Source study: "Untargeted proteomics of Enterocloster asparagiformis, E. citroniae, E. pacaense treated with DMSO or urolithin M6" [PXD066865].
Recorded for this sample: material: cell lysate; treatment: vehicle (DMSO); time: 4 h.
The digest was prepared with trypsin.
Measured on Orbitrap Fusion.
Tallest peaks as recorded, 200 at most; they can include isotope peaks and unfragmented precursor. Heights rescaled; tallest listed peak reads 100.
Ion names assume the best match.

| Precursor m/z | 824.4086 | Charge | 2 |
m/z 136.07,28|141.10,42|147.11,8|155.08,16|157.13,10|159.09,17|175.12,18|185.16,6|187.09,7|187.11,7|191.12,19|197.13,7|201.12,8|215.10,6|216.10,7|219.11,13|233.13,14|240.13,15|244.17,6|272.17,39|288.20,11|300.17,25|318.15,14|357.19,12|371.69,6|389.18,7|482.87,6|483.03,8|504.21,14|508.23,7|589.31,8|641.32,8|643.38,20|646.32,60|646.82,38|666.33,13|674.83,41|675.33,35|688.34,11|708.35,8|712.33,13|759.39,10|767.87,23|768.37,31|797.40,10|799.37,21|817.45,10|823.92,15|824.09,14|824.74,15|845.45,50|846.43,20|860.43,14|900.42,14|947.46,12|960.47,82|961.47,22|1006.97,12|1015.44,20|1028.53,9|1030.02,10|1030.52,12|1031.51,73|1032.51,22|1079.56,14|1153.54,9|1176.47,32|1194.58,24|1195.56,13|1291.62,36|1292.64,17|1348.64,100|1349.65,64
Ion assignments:
175.12: y1 +R
288.20: y2 +L
643.38: y5 +NQI
845.45: y7 +SD
960.47: y8 +D
1031.51: y9 +A
1194.58: y10 +Y
1291.62: y11 +P
646.32: y11^2
1348.64: y12 +G
674.83: y12^2
767.87: y13^2 +W
300.17: b2 +IW
357.19: b3 +G
688.34: b6 +PYA
272.17: a2
155.08: internal-GP
318.15: internal-GPY
389.18: internal-GPYA
136.07: imm. Y
159.09: imm. W
646.82: y11^2 13C
675.33: y12^2 13C
768.37: y13^2 13C
961.47: y8 13C
1032.51: y9 13C
1292.64: y11 13C
1349.65: y12 13C
Best candidate: IWGPYADSDNQILR
Estimated probability: 99%
Elemental formula: C74H110N20O23
Monoisotopic mass: 1646.8053 Da
Precursor error: -1.6 ppm
Intensity explained: 63%
Cleavages seen: 10 of 13
Order not fixed by the main ion series: S8-D9, N10-I12